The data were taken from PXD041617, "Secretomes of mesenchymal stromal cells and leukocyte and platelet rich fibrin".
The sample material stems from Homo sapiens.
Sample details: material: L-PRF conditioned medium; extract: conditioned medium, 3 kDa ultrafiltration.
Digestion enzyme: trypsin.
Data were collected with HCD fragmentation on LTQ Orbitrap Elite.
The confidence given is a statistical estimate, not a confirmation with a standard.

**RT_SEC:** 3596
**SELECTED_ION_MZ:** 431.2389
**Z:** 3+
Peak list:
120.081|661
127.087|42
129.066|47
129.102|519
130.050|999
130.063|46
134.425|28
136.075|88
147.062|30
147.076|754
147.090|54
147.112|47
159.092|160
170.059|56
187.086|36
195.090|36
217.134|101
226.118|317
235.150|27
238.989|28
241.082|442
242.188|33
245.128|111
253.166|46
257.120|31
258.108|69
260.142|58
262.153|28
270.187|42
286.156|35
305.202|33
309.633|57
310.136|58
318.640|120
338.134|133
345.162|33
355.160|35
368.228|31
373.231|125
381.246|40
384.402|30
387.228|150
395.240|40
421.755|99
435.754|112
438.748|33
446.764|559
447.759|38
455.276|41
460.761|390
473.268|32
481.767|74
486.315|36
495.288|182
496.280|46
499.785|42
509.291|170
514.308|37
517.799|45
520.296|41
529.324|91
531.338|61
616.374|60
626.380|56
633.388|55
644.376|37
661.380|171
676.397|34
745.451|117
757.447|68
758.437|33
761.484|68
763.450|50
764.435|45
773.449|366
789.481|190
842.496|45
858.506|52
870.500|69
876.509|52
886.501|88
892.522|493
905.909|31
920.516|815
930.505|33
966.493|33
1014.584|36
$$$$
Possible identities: {"MKIRPFFPQQ": "firm, 99%"}
PTMs: none
Monoisotopic mass: 1290.6907 Da
Precursor mass error: +3.2 ppm
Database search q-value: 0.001
Species: Homo sapiens
Neutral mass: 1290.695 Da
Peptide ends: one end was not made by the enzyme
Stretches of unproven order: M1-K2
Matched peaks:
y1-NH3: 130.050
b7: 920.516
y1: 147.076
imm F: 120.081
a7: 892.522
b7(2+): 460.761
b6: 773.449
internal-PQ: 226.118
b8(2+): 509.291
b6(2+): 387.228
b3: 373.231
a6: 745.451
internal-PF: 245.128
internal-PF-CO: 217.134
b4: 529.324
y2-NH3: 258.108
b2: 260.142
b5: 626.380
y1-H2O: 129.066
y3-NH3: 355.160
internal-KI: 242.188